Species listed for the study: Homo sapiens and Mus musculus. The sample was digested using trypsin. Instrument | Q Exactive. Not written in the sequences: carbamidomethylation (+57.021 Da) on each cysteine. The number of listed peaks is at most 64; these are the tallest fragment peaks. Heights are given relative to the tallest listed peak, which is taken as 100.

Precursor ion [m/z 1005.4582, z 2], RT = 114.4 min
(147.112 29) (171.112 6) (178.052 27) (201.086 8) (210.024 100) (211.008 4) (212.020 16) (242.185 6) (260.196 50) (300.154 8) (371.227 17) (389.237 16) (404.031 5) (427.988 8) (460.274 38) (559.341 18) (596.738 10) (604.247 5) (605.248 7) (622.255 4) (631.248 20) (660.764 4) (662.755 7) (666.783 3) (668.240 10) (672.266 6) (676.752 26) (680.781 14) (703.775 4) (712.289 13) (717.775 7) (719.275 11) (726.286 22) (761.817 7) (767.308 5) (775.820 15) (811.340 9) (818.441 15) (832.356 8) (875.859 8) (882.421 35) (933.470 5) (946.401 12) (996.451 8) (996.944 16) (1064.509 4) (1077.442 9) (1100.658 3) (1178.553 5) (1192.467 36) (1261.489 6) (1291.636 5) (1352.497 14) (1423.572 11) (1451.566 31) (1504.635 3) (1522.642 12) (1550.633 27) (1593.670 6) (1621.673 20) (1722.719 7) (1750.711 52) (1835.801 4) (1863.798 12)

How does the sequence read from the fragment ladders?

For the precursor at m/z 1005.4582 in charge state 2+, the neutral mass is 2008.902 Da.

Stepping through the y ions from the C-terminus, beginning from water plus a proton (19.018):
y1 147.112: +128.094 = K
y2 260.196: +113.084 = L/I
y3 389.237: +129.041 = E
y4 460.274: +71.037 = A
y5 559.341: +99.067 = V
y7 818.441: +259.100 = a gap that may be C(+57.02) + V, or M + Q (this step gives no order)
y8 933.470: +115.029 = D
y9 1064.509: +131.039 = M
y10 1178.553: +114.044 = N
y11 1291.636: +113.083 = L/I
Beyond the last y ion, up to the whole peptide (MH+): 718.27 = a gap (residues unknown)

b ladder as read from the N-terminus, with a proton (1.007) as the base:
b? 604.247: +603.240 = a gap (residues unknown)
b? 719.275: +115.028 = D
b? 832.356: +113.081 = L/I
b? 946.401: +114.045 = N
b? 1077.442: +131.041 = M
b? 1192.467: +115.025 = D
b? 1352.497: +160.030 = C(+57.02)
b? 1451.566: +99.069 = V
b? 1550.633: +99.067 = V
b? 1621.673: +71.040 = A
b? 1750.711: +129.038 = E
b? 1863.798: +113.087 = L/I
From the end of the b ladder to the whole peptide (MH+, less water): 128.10 = K

The steps fix [gap 603.240]DLNMDCVVAELK, where a mass stands for residues that they leave open. Mass does not tell L from I, so L stands for either.

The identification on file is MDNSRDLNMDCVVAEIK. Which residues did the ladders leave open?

603.240 Da is MDNSR, whose residues add up to 603.243.
Its calculated mass is 2008.902 Da, and the precursor gives 2008.902.

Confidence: very high, 99%
Peaks accounted for:
mz,ion
147.11,y1
171.11,int(VA)
201.09,int(AE)
242.19,y2-H2O
260.20,y2
300.15,int(VAE)
371.23,y3-H2O
389.24,y3
460.27,y4
559.34,y5
596.74,b10++
604.25,b5
668.24,b11-NH3++
676.75,b11++
717.78,b12-NH3++
719.28,b6
726.29,b12++
767.31,b13-NH3++
775.82,b13++
811.34,b14++
818.44,y7
832.36,b7
875.86,b15++
882.42,y15++
933.47,y8
946.40,b8
996.45,parent-H2O++
996.94,parent-NH3++
1064.51,y9
1077.44,b9
1178.55,y10
1192.47,b10
1291.64,y11
1352.50,b11
1423.57,a12
1451.57,b12
1522.64,a13
1550.63,b13
1593.67,a14
1621.67,b14
1722.72,a15
1750.71,b15
1835.80,a16
1863.80,b16